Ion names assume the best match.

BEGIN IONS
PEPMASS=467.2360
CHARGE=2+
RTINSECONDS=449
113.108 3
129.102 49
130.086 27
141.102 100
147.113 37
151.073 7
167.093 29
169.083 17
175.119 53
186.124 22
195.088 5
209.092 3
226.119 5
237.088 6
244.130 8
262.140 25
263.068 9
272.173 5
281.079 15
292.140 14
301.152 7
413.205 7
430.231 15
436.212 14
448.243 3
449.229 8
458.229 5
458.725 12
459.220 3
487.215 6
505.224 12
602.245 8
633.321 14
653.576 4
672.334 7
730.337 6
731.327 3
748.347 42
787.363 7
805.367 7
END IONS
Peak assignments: y1-H2O+ (129.102) | y1-NH3+ (130.086) | y1+ (147.113) | b1+ (186.124) | y2-H2O+ (244.130) | y2+ (262.140) | b2+ (301.152) | p-H2O++ (458.229) | p-NH3++ (458.725) | y4-H2O+ (487.215) | y4+ (505.224) | y5+ (633.321) | b5+ (672.334) | y6-H2O+ (730.337) | y6-NH3+ (731.327) | y6+ (748.347) | b6+ (787.363)
Call: [Carbamidomethyl]-KDKNEDK
Certainty: fairly confident, 85%
Chemical formula: C37H64N12O16; Mass error: +1.2 ppm; Backbone bonds with an ion: 5 of 6; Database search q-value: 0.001; Measured neutral mass: 932.457 Da

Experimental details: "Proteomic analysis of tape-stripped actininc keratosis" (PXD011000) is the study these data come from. Sample source (organism): Homo sapiens. The sample was digested using trypsin. Mass spectrometer: Q Exactive. Fragmentation method: HCD.